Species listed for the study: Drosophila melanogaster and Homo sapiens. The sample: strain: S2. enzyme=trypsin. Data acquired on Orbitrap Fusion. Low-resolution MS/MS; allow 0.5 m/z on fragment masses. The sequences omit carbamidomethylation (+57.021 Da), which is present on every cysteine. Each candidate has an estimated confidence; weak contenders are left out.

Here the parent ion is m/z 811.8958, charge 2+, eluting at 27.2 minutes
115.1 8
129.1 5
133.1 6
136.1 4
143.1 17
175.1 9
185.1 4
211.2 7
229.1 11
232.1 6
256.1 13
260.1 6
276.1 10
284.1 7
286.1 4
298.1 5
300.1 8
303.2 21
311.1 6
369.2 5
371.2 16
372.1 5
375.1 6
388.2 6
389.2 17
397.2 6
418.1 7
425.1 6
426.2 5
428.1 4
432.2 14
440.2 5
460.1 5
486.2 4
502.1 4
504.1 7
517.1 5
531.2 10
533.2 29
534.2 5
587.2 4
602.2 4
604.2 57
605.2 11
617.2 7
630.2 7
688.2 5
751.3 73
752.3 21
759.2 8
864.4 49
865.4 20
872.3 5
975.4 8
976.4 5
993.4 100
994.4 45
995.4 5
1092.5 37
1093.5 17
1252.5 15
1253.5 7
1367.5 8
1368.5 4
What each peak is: a2 = 115.1; b2 = 143.1; y1 = 175.1; b3 = 256.1; y2-NH3 = 286.1; y2 = 303.2; b4 = 371.2; b4 13C = 372.1; y3 = 432.2; b5 = 531.2; y4 = 533.2; y4 13C = 534.2; y5-NH3 = 587.2; a6 = 602.2; y5 = 604.2; y5 13C = 605.2; b6 = 630.2; y6 = 751.3; y6 13C = 752.3; b7 = 759.2; y7 = 864.4; y7 13C = 865.4; b8 = 872.3; y8-H2O = 975.4; y8 = 993.4; y8 13C = 994.4; y9 = 1092.5; y9 13C = 1093.5; y10 = 1252.5; y10 13C = 1253.5; y11 = 1367.5; y11 13C = 1368.5
Best match: AALDCVELFATEQR
Estimated probability: 0.99
Precursor mass error: +0.0 ppm | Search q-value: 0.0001 | Neutral mass: 1621.777 Da